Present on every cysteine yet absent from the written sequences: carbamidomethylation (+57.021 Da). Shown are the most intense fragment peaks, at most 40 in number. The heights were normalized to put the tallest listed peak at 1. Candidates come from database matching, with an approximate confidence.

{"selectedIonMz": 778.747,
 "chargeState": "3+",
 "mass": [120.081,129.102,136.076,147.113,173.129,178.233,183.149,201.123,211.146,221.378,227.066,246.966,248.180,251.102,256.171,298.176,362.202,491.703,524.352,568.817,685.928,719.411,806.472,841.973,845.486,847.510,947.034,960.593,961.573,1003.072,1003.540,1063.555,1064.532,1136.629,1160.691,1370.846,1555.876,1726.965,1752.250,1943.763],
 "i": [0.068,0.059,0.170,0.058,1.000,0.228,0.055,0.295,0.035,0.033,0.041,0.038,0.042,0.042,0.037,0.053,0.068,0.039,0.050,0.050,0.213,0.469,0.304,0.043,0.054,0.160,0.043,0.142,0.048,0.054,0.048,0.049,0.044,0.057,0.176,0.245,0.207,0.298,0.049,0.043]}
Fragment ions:
- imm. F, 120.081
- y1-H2O, 129.102
- imm. Y, 136.076
- y1, 147.113
- a2, 173.129
- int(PL-CO), 183.149
- b2, 201.123
- int(PL), 211.146
- int(SPL), 298.176
- y3, 362.202
- y12++, 685.928
- y6, 719.411
- y15++, 806.472
- y7, 847.510
- y8, 960.593
- y10, 1160.691
- y12, 1370.846
- y16, 1726.965
Plausible peptides: {"SIEDYDGPSPLSLLKPLFSQK": 0.99}
Modified residues: none; Chemical formula: C107H168N24O34; Calculated monoisotopic mass: 2333.2155 Da; Matched intensity: 74%; Protein: Endoplasmic reticulum lectin 1 (LOC113497153, A0A7E5VVJ3); Organism: Trichoplusia ni; Residues the ladder does not order: S1-I2, E3-Y5, G7-S9, P10-L11, S12-L13, P16-F18, S19-Q20

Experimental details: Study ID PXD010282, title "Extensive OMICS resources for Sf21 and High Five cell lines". The study's record names Spodoptera frugiperda and Trichoplusia ni. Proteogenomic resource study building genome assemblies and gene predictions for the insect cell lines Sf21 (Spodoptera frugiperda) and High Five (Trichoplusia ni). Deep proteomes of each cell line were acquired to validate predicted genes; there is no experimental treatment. Sample details: strain: High Five; material: cells; extract: tryptic peptides, high pH reversed-phase prefractionated; method: MaxQuant Andromeda peak list, HCD FTMS. The peptides come from proteins digested with trypsin. Fragments with a clear isotope pattern were recalculated as singly charged ions.